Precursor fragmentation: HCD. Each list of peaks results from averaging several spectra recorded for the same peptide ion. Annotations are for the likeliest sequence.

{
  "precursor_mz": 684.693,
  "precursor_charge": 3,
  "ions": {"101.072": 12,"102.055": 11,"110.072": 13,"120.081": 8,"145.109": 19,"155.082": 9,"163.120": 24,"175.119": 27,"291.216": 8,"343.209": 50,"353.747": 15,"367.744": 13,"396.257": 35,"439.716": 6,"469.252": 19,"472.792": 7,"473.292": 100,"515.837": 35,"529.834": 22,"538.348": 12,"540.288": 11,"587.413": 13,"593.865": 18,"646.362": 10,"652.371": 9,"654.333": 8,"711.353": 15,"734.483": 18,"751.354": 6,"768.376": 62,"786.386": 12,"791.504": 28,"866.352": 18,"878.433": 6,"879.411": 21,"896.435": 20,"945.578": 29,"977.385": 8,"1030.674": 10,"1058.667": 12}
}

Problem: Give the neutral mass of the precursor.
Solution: (m/z − 1.00728) × 3 = 2051.057 Da.

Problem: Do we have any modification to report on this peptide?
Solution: Reportable modification: yes; an iTRAQ 4-plex tag on the N-terminus, an iTRAQ 4-plex tag on K2 and phosphorylation on S15.

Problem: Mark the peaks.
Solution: Q immonium 101.07, F immonium 120.08, intact tag 145.11, internal GP 155.08, y1 175.12, y3 343.21, b4 2+ 367.74, b5 2+ 396.26, y5-H3PO4 469.25, b7 2+ 473.29, b8 2+ 529.83, y6-H3PO4 540.29, b3 587.41, b9 2+ 593.87, y7-H3PO4 654.33, y8-H3PO4 711.35, b4 734.48, y9-H3PO4 768.38, b5 791.50, y9 866.35, y10-H3PO4 896.44, b7 945.58, y10-NH3 977.39, a8 1030.67, b8 1058.67

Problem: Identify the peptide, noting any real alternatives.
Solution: (+144.10)-VK(+144.10)AFGPGLQGGNAGS(+79.97)PAR
Est. probability: 0.99

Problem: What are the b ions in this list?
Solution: b3, b4, b5, b7, b8 and b9.

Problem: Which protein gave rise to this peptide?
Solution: Filamin-A (Flna, Q8BTM8), residues 1070 to 1087.

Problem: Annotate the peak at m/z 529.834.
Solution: mz=529.834; ion=b8 2+; description=the first 8 residues (VKAFGPGL), charge 2+

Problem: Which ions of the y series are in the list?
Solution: y1, y3 and y9.